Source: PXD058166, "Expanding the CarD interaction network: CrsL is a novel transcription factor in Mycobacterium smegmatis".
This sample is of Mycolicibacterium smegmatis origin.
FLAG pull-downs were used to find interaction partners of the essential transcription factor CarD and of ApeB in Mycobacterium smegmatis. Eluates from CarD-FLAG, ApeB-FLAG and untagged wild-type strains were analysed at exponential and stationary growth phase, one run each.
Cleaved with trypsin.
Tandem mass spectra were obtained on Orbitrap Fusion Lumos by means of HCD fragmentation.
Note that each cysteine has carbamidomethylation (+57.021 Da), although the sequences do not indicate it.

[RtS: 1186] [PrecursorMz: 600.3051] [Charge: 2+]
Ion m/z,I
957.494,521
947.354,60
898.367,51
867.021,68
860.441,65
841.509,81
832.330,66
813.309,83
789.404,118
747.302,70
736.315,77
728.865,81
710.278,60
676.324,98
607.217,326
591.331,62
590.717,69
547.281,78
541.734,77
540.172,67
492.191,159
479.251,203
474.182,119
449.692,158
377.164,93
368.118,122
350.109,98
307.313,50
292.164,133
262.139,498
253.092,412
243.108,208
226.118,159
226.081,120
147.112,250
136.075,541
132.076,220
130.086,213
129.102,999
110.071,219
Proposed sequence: NQPALEEAATR (99%)
PTMs: none; Calculated mass: 1198.5942 Da; Intensity explained: 20%; Cleavages seen: 5 of 10; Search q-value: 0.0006; Protein: HBHA-like protein (MSMEG_0919, Q3I5Q7); Protein positions: 122-132; Species: Mycolicibacterium smegmatis; Residues whose order the peaks leave open: N1-Q2, E7-R11
Assignments:
mz,ion
226.08,b2-17
243.11,b2
479.25,y9^2
547.28,y5
676.32,y6
789.40,y7
860.44,y8
957.49,y9